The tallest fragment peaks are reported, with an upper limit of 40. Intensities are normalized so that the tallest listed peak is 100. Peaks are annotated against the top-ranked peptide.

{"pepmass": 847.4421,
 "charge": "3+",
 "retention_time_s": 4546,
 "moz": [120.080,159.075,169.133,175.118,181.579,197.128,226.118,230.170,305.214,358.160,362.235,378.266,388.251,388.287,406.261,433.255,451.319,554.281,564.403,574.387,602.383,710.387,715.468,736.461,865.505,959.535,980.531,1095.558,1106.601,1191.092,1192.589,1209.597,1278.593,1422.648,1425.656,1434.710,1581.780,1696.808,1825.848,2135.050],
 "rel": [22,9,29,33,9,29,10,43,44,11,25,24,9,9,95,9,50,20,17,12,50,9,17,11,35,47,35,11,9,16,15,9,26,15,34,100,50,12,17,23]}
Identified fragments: immonium F (120.08) | int(PV-CO) (169.13) | y1 (175.12) | int(PV) (197.13) | int(PQ) (226.12) | tag ion (305.21) | int(LED) (358.16) | a1 (378.27) | b1 (406.26) | y4²⁺ (433.26) | int(PVLED) (554.28) | a3 (574.39) | b3 (602.38) | b4 (715.47) | y3 (736.46) | y4 (865.51) | b6 (959.54) | y5 (980.53) | y6 (1095.56) | b7 (1106.60) | y7 (1209.60) | y9 (1434.71) | y10 (1581.78) | y11 (1696.81) | y12 (1825.85) | y15 (2135.05)
Call: (+304.21)-TPVLEDFPQNDDEK(+304.21)ER
Est. probability: 0.99
PTMs: a TMTpro tag on the N-terminus and a TMTpro tag on K14
Error: -0.3 ppm
Cleavages seen: 12 of 15
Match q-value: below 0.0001
From protein: Condensin complex subunit 2 (Ncaph, Q8C156)
Taxon: Mus musculus

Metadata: The sample originates from Mus musculus. The proteins were cleaved with trypsin. MS instrument: Orbitrap Fusion Lumos.